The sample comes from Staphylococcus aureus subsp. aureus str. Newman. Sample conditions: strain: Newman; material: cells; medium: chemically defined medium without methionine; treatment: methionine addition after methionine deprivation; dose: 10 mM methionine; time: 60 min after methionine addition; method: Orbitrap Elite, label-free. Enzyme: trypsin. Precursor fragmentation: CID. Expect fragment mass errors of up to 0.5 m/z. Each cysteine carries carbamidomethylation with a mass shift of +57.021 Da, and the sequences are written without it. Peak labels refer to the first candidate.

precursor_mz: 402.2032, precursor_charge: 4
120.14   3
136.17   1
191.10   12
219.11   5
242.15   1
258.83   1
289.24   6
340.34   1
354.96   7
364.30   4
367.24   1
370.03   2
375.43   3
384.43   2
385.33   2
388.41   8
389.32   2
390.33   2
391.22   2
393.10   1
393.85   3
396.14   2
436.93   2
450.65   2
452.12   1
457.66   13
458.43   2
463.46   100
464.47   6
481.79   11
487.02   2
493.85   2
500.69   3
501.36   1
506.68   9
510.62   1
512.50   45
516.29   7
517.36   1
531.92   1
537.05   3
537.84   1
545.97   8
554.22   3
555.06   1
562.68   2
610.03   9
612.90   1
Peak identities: 289.24 [y2+], 516.29 [y4+], 463.46 [y11+++], 512.50 [y12+++], 219.11 [b2+], 545.97 [b9++], 610.03 [b10++], 191.10 [a2+], 457.66 [y11-H2O+++ or y11-NH3+++], 506.68 [y12-H2O+++ or y12-NH3+++], 120.14 [immonium F], 517.36 [y4+ M+1]
First choice: AFYTHGHLYQVNR
Confidence: very strong
Alternatives: -
Precursor error: -0.7 ppm
Intensity explained: 70%
Bond coverage: 5 of 12
Protein's organism: Staphylococcus aureus
Neutral mass: 1604.784 Da